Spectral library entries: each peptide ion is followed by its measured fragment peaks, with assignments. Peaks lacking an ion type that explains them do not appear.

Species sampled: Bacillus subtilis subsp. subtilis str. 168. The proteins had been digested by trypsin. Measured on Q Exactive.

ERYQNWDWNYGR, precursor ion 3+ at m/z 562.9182
102.055 63 a1
112.087 69 imm(R-NH3)
136.075 165 imm(Y)
159.092 999 imm(W)
175.119 151 y1
232.141 142 y2
286.152 85 b2
395.204 207 y3
449.213 62 b3
492.221 90 y4-NH3
509.246 392 y4
691.315 284 b5
695.325 476 y5
810.347 348 y6
992.431 167 b7
Certainty: confident, 99%

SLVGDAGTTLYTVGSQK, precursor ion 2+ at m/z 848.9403
129.102 219 y1-H2O
136.076 199 imm(Y)
147.113 91 y1
173.129 812 a2
201.124 999 b2
272.124 181 int(VGD)
300.191 105 b3
419.226 228 y4
518.290 98 y5
619.339 236 y6
782.398 255 y7
895.490 144 y8
996.530 197 y9
1097.563 122 y10
1154.596 243 y11
1225.654 68 y12
1340.650 72 y13
1397.666 294 y14
Certainty: confident, 99%